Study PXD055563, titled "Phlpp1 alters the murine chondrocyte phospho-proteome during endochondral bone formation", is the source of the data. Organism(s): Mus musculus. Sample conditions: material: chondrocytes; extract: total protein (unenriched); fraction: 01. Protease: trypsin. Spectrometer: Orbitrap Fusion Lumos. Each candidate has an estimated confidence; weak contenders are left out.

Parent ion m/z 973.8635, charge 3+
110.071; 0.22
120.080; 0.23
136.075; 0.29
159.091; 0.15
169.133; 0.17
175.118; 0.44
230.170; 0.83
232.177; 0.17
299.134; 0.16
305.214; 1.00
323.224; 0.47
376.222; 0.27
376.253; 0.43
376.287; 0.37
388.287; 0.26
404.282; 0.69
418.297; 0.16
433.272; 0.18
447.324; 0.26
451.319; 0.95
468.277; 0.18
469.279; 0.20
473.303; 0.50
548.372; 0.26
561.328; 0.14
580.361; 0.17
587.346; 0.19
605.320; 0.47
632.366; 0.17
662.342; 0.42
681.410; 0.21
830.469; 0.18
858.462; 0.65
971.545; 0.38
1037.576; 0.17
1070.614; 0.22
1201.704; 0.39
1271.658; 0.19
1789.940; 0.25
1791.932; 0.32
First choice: [TMTpro]-QGN[Deamidated]GPVLVC[Carbamidomethyl]APSNIAVDQLTEK[TMTpro], 0.90
Chemical formula: C114[13C]14H213N29[15N]4O41S
Monoisotopic mass: 2918.5669 Da
Mass error: +0.6 ppm
Backbone bonds with an ion: 10 of 21
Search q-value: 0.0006
Protein's organism: Mus musculus
Stretches of unproven order: G2-N3, P5-V6, C9-V16, D17-L19
Identified fragments: 451.319: y1, 580.361: y2, 681.410: y3, 1037.576: y6, 433.272: b1, 605.320: b3, 662.342: b4, 858.462: b6, 971.545: b7, 1070.614: b8, 830.469: a6, 299.134: int(PSN), 305.214: cleaved tag